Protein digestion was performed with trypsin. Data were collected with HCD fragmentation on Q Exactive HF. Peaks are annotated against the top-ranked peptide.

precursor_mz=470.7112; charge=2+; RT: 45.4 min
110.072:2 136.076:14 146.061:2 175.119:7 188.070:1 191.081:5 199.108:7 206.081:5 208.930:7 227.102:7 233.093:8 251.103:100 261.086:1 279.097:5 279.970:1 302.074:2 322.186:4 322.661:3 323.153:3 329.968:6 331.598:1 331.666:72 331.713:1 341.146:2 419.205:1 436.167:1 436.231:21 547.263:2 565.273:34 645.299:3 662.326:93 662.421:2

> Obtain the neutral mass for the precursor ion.
939.408 Da [(m/z − 1.00728) × 2].

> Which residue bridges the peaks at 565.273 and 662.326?
Subtraction gives 97.053, which matches the residue mass of proline (P) (97.053).

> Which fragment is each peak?
y1 +R 175.119
y2 +F 322.186
y3 +N 436.231
y4 +E 565.273
y5 +P 662.326
y5 2+ 331.666
b2 +DY 279.097
y3-NH3 419.205
y4-H2O 547.263
y5-NH3 645.299
y5-H2O 2+ 322.661
y5-NH3 2+ 323.153
b2-H2O 261.086
a2 251.103
int PE-CO 199.108
int PE 227.102
int PEN 341.146
imm Y 136.076

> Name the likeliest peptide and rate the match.
* DYPENFR [0.99]

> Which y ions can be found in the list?
y1, y2, y3, y4 and y5.

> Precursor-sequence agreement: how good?
Against the calculated m/z of 470.7116, the error is -0.8 ppm.